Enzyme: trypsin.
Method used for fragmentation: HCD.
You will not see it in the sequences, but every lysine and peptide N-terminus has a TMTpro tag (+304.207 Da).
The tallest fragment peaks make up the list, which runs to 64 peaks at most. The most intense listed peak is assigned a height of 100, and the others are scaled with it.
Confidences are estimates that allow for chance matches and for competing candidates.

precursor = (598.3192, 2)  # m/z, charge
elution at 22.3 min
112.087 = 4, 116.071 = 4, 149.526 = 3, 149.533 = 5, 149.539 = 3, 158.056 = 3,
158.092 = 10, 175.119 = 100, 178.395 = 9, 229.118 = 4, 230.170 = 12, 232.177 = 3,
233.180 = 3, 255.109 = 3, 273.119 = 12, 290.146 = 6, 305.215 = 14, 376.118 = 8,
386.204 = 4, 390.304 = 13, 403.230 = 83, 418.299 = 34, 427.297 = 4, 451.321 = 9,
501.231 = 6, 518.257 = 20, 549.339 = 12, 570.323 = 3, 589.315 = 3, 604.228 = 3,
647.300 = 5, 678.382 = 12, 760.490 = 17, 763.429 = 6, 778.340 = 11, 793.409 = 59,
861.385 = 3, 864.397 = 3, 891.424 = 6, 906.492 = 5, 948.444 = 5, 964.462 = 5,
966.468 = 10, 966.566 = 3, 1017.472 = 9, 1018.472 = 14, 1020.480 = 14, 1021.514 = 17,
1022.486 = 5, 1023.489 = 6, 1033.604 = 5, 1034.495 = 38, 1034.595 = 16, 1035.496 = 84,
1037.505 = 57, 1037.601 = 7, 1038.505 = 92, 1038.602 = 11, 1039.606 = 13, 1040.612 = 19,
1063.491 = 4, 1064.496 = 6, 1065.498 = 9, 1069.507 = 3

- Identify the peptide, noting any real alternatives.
  IMEDIDR [99%]

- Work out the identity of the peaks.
  175.119 → y1
403.230 → y3
793.409 → b4
418.299 → b1
518.257 → y4
1021.514 → b6
305.215 → cleaved tag
390.304 → a1
273.119 → y2-NH3
678.382 → b3
549.339 → b2
778.340 → y6
158.092 → y1-NH3
376.118 → int(MED)
501.231 → y4-NH3
290.146 → y2
906.492 → b5
647.300 → y5
229.118 → int(DI)
386.204 → y3-NH3
112.087 → immonium R-NH3
589.315 → prec-H2O²⁺

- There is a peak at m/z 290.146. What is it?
  m/z 290.146 is labelled y2, which refers to the last 2 residues (DR), charge 1+.

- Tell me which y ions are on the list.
  y1, y2, y3, y4, y5 and y6.